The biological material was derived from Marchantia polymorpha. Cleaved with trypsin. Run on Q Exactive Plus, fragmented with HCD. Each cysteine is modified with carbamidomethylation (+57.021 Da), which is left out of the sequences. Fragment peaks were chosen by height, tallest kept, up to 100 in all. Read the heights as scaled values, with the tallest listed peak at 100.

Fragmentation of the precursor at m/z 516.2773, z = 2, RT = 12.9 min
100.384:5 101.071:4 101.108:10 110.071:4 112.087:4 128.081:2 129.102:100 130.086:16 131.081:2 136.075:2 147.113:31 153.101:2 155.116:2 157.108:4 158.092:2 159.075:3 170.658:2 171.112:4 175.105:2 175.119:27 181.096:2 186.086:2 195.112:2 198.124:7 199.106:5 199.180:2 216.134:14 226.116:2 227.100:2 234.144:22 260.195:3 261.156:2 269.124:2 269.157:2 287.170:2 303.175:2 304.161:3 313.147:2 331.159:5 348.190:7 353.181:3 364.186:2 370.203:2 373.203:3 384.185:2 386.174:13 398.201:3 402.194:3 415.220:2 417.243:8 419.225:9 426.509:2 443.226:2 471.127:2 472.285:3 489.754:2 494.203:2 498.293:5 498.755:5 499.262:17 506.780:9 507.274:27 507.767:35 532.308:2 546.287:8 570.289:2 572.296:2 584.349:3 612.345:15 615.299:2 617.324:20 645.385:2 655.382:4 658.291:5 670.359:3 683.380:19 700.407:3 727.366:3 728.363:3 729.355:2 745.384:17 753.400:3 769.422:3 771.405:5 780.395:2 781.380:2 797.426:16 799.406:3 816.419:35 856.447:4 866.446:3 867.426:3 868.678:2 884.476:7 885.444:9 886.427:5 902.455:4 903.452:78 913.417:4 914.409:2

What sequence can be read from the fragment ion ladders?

With a charge of 2+, the precursor at m/z 516.2773 amounts to 1030.540 Da as a neutral molecule.

y series, reading in from the C-terminus, initial value water plus a proton (19.018):
y1 175.119: +156.101 = R
y2 304.161: +129.042 = E
y3 417.243: +113.082 = L/I
y4 546.287: +129.044 = E
y5 617.324: +71.037 = A
y6 745.384: +128.060 = Q
y7 816.419: +71.035 = A
y8 903.452: +87.033 = S
Mass difference, last y ion to MH+: 128.10 = K

With a proton (1.007) as the starting point, the b ladder from the N-terminus reads:
b2 216.134: +215.127 = a gap consistent with K + S
b3 287.170: +71.036 = A

So the match is KSAQAELER, and its mass works out to 1030.541 Da. Telling L from I takes more than these masses.

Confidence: firm, 99%
Peak labels: 101.07 imm. Q, 101.11 a1, 112.09 imm. R-NH3, 131.08 int(SA-CO), 157.11 y1-H2O, 158.09 y1-NH3, 159.08 int(SA), 175.12 y1, 198.12 b2-H2O, 199.11 b2-NH3, 216.13 b2, 287.17 b3, 304.16 y2, 364.19 y6-H2O++, 398.20 b4-NH3, 417.24 y3, 443.23 y8-H2O++, 507.27 p-H2O++, 507.77 p-NH3++, 546.29 y4, 617.32 y5, 727.37 y6-H2O, 728.36 y6-NH3, 745.38 y6, 816.42 y7, 885.44 y8-H2O, 886.43 y8-NH3, 903.45 y8